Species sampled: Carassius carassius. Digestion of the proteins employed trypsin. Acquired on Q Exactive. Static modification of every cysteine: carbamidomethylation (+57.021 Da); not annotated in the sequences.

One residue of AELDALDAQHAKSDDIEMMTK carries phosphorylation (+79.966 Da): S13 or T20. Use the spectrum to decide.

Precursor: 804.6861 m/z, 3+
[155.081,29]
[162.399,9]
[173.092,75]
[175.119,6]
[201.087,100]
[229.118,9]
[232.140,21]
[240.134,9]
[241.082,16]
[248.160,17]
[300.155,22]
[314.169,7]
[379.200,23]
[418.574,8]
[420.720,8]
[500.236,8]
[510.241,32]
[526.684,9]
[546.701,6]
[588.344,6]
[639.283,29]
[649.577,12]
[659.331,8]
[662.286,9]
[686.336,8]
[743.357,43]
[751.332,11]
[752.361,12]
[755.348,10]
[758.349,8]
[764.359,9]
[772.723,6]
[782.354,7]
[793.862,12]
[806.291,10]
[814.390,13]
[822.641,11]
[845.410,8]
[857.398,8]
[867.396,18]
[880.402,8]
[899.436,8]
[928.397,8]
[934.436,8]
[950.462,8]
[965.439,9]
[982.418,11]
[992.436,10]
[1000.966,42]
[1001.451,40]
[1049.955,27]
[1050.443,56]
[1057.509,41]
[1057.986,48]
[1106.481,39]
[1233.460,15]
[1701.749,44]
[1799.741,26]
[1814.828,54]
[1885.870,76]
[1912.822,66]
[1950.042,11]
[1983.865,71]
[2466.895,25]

A fit to y(3) at 379.200, y(4) at 510.241 and y(5) at 639.283 is obtained with S13 and not with T20. The answer is S13, corresponding to AELDALDAQHAKS[+79.9663]DDIEMMTK.

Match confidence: 99%
Annotation:
173.092	a(2)
201.087	b(2)
229.118	internal-LD
248.160	y(2)
300.155	internal-LDA
314.169	b(3)
379.200	y(3)
500.236	b(5)
510.241	y(4)
639.283	y(5)
752.361	y(6)
758.349	y(13)-H3PO4++
793.862	y(14)-H3PO4++
867.396	y(7)
982.418	y(8)
992.436	y(17)++
1000.966	y(18)-H3PO4++
1049.955	y(18)++
1057.509	y(19)-H3PO4++
1106.481	y(19)++
1701.749	y(15)-H3PO4
1799.741	y(15)
1814.828	y(16)-H3PO4
1885.870	y(17)-H3PO4
1912.822	y(16)
1983.865	y(17)